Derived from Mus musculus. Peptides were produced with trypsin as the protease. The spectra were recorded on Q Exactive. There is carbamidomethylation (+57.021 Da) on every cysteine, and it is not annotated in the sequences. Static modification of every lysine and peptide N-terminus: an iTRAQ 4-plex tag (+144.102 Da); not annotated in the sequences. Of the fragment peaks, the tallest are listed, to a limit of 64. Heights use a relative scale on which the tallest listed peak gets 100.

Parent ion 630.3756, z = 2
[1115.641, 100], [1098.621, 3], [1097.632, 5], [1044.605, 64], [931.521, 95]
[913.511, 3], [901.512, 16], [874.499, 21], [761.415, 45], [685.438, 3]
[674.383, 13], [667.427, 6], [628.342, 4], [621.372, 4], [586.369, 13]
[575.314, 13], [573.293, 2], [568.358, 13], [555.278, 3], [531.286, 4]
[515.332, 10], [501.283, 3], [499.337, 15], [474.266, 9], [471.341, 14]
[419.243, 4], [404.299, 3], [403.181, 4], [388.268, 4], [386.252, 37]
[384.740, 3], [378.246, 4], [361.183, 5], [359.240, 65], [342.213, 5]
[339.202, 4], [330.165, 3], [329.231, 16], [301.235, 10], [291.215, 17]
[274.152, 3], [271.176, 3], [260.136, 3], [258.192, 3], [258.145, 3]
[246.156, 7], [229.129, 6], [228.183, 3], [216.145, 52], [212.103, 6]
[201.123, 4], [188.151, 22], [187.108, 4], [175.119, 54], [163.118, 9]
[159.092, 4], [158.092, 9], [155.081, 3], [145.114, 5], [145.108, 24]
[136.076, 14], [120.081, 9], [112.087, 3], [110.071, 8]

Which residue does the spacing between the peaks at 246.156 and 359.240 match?
The residue matching the gap of 113.084 is leucine or isoleucine (L/I), residue mass 113.084.

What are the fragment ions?
175.119 is y1 +R, 246.156 is y2 +A, 359.240 is y3 +L, 474.266 is y4 +D, 575.314 is y5 +T, 674.383 is y6 +V, 761.415 is y7 +S, 874.499 is y8 +L, 931.521 is y9 +G, 1044.605 is y10 +I, 216.145 is b1 +A, 329.231 is b2 +I, 386.252 is b3 +G, 499.337 is b4 +L, 586.369 is b5 +S, 685.438 is b6 +V, 901.512 is b8 +TD, 158.092 is y1-NH3, 229.129 is y2-NH3, 342.213 is y3-NH3, 913.511 is y9-H2O, 568.358 is b5-H2O, 667.427 is b6-H2O, 188.151 is a1, 301.235 is a2, 471.341 is a4, 621.372 is parent-H2O²⁺, 187.108 is internal SV, 201.123 is internal LS, 258.145 is internal GLS, 330.165 is internal TDL, 403.181 is internal SVTD, 112.087 is Imm-R-NH3, 145.108 is cleaved tag

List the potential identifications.
AIGLSVTDLAR (confidence 99%)

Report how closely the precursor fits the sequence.
Theoretical m/z = 630.3756, thus error = 0.0 ppm.

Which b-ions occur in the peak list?
b1, b2, b3, b4, b5, b6 and b8.

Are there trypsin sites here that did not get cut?
Zero missed sites.